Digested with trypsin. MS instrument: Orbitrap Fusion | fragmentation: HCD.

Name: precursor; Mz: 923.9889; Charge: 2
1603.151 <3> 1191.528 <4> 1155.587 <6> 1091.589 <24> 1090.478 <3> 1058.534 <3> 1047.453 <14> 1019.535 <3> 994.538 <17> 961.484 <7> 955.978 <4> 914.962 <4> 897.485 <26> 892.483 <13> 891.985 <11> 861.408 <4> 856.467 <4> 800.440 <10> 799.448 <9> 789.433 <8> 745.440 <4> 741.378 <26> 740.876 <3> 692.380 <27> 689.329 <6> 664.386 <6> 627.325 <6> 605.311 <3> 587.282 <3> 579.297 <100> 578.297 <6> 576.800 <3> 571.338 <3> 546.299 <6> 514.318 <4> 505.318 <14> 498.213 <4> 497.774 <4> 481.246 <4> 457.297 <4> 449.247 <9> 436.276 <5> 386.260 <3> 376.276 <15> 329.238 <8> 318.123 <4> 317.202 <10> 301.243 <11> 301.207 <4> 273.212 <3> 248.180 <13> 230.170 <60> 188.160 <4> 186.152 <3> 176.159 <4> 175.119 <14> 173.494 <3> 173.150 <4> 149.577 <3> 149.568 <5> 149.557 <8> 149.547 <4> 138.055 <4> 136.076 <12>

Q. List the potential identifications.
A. [+229.1629]-SFDIPPPPM[+15.9949]DEK[+229.1629], 99%

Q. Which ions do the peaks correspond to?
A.
* 230.17 = whole tag
* 317.20 = b1+
* 376.28 = y1+
* 436.28 = a2+
* 449.25 = y6-CH4SO++
* 481.25 = y6++
* 505.32 = y2+
* 546.30 = y8-CH4SO++
* 578.30 = y8++
* 579.30 = b3+
* 664.39 = a4+
* 692.38 = b4+
* 789.43 = b5+
* 891.99 = precursor-CH4SO++
* 892.48 = precursor-CH4SO++ isotope
* 897.49 = y6-CH4SO+
* 961.48 = y6+
* 994.54 = y7-CH4SO+
* 1058.53 = y7+
* 1091.59 = y8-CH4SO+
* 1155.59 = y8+

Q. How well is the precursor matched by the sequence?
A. m/z calculated: 923.9867. Resulting error: +2.4 ppm.

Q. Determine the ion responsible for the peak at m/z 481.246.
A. The ion observed at m/z 481.246 is y6++. It represents the last 6 residues (PPMDEK), charge 2+.